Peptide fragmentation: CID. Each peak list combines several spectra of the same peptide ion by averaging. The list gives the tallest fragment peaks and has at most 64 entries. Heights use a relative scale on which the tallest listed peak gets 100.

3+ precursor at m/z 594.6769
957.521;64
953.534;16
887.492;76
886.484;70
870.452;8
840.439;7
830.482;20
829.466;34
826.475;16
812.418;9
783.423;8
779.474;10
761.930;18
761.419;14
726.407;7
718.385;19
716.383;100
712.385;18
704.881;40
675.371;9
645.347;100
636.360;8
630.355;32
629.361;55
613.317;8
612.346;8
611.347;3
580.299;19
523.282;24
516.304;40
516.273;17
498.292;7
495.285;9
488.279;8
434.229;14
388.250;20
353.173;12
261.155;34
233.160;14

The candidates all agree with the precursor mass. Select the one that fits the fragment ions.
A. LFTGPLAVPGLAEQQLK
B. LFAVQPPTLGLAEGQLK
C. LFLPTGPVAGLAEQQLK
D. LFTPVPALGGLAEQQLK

Option C, LFLPTGPVAGLAEQQLK. For the b and y ions, the match counts are 11 for A, 5 for B, 13 for C and 10 for D.

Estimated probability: 99%
Peaks accounted for: 233.16 -> a2 | 261.16 -> b2 | 353.17 -> internal-PTGP | 388.25 -> y3 | 498.29 -> y4-18 | 516.30 -> y4 | 523.28 -> internal-PTGPVA | 611.35 -> b6-18 | 629.36 -> b6 | 630.36 -> b6+i | 645.35 -> y5 | 704.88 -> y14^2 | 716.38 -> y6 | 726.41 -> b7 | 761.42 -> y15^2 | 761.93 -> y15^2+i | 829.47 -> y7 | 830.48 -> y7+i | 886.48 -> y8 | 887.49 -> y8+i | 953.53 -> b10 | 957.52 -> y9